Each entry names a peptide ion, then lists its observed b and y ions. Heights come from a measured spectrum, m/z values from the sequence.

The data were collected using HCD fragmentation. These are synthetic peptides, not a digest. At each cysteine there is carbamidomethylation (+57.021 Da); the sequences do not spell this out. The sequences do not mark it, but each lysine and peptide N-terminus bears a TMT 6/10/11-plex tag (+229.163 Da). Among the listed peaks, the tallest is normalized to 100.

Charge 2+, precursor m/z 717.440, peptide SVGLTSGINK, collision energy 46
317.20 100 b1+
376.28 64 y1+
416.27 36 b2+
473.29 93 b3+
490.32 28 y2+
586.38 33 b4+
603.40 5 y3+
660.42 16 y4+
687.42 16 b5+
747.46 13 y5+
774.46 13 b6+
831.48 18 b7+
848.50 8 y6+
1018.61 4 y8+

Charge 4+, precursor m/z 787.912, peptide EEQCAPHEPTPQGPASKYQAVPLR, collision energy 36
175.12 14 y1+
359.21 5 b1+
385.26 19 y3+
484.32 4 y4+
488.26 7 b2+
541.25 67 b7++
555.36 4 y5+
581.00 9 y14+++
602.37 1 y8++
605.77 51 b8++
616.31 14 b3+
645.89 3 y9++
654.30 8 b9++
683.42 3 y6+
704.82 8 b10++
729.94 14 y11++
735.74 1 y18+++
758.45 27 y12++
768.09 3 y19+++
776.34 30 b4+
817.38 2 b12++
822.48 8 y13++
845.89 2 b13++
846.48 4 y7+
847.38 88 b5+
871.00 100 y14++
889.11 2 b20+++
921.53 14 y15++
944.43 5 b6+
970.05 84 y16++
992.18 2 b23+++
1034.57 11 y17++
1081.49 8 b7+
1103.10 5 y18++
1151.63 4 y19++
1203.74 2 y8+
1210.54 9 b8+
1290.77 3 y9+
1458.86 5 y11+
1515.88 7 y12+
1643.94 2 y13+
1741.00 3 y14+

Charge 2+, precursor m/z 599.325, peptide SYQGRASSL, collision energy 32
132.10 18 y1+
219.13 61 y2+
306.17 17 y3+
317.20 54 b1+
411.23 100 b5++
446.75 24 b6++
480.27 35 b2+
490.26 29 b7++
533.30 8 y5+
533.78 70 b8++
608.32 62 b3+
665.35 17 b4+
718.38 18 y7+
881.45 35 y8+

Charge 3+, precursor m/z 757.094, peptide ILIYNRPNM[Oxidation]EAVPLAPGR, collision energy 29
175.12 50 y1+
329.19 33 y3+
343.25 67 b1+
456.34 50 b2+
501.82 33 b6++
569.42 50 b3+
610.37 100 y6+
709.44 17 y7+
745.41 17 b10++
780.47 50 y8+
780.92 17 b11++
830.46 67 b12++
850.93 17 y15++
907.47 17 y16++
909.52 33 y9+
935.53 33 b14++
964.01 67 y17++
971.05 33 b15++
1267.65 17 y12+

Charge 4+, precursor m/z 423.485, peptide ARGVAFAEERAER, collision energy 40
175.12 100 y1+
229.16 7 b2++
257.67 3 b3++
266.15 21 y4++
301.21 15 b1+
304.16 17 y2+
330.67 48 y5++
342.72 23 b5++
375.20 45 y3+
395.20 3 y6++
416.26 35 b6++
430.71 17 y7++
439.58 7 b10+++
451.77 22 b7++
504.25 20 y8++
516.30 23 b8++
539.77 22 y9++
580.82 5 b9++
617.81 9 y11++
684.44 6 b5+
831.50 6 b6+

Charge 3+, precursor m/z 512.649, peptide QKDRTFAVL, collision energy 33
120.08 12 Imm-F
132.10 50 y1+
231.17 25 y2+
415.76 63 b3++
617.87 25 b6++
653.39 100 b7++
702.92 63 b8++
706.42 25 y6+

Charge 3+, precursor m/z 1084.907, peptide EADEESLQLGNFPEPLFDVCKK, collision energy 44
359.21 36 b1+
376.28 27 y1+
430.25 16 b2+
496.82 5 y4++
545.28 96 b3+
627.87 2 y6++
674.32 54 b4+
684.41 2 y7++
732.94 6 y8++
803.36 79 b5+
890.39 100 b6+
893.56 14 y3+
992.63 14 y4+
1003.48 30 b7+
1061.59 2 y14++
1107.66 9 y5+
1131.54 31 b8+
1244.62 3 b9+
1254.73 7 y6+
1301.64 2 b10+
1464.86 7 y8+
1690.96 1 y10+

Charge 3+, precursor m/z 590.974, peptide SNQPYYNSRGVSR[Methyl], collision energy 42
189.13 31 y1+
216.63 1 y4++
276.17 6 y2+
294.68 1 y5++
317.20 13 b1+
338.20 3 y6++
375.24 2 y3+
395.22 1 y7++
431.25 39 b2+
432.26 26 y4+
476.75 2 y8++
558.28 4 y9++
559.30 100 b3+
606.81 15 y10++
656.36 3 b4+
670.84 4 y11++
698.84 2 b10++
727.86 6 y12++
748.38 3 b11++
791.89 10 b12++
819.42 16 b5+
952.50 2 y8+
982.48 3 b6+
1096.53 2 b7+
1183.56 2 b8+
1212.61 3 y10+